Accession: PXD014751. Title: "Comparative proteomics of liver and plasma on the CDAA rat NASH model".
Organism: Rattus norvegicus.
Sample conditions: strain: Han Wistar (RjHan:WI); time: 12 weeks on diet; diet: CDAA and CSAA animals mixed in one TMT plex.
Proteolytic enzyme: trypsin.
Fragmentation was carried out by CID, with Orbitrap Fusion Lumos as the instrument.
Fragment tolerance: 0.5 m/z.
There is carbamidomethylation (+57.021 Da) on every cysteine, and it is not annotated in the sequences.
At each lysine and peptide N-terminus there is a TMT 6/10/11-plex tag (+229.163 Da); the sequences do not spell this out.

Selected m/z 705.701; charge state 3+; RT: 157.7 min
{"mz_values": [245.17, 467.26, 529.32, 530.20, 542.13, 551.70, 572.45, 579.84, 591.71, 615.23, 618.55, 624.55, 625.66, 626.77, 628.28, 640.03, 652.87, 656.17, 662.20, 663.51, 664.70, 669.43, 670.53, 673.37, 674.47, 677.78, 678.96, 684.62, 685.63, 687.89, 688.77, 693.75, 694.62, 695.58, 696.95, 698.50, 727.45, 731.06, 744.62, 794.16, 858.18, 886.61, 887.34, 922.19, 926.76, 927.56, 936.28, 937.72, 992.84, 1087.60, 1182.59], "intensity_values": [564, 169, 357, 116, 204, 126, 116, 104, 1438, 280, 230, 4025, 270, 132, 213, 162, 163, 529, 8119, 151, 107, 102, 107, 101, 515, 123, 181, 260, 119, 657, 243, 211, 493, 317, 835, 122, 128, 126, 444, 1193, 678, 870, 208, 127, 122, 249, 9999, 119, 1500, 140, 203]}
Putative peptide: HYQEEGQGTEVVQGVLL, 99%
Theoretical neutral mass: 2114.0847 Da
Intensity explained: 42%
Peptide ends: one end was not made by the enzyme
Order taken from the database: H1-V11
Peaks accounted for: 245.17 y2, 529.32 y5, 628.28 y6, 744.62 b11(2+), 794.16 b12(2+), 858.18 b13(2+), 886.61 b14(2+), 936.28 b15(2+), 992.84 b16(2+), 1182.59 y12-NH3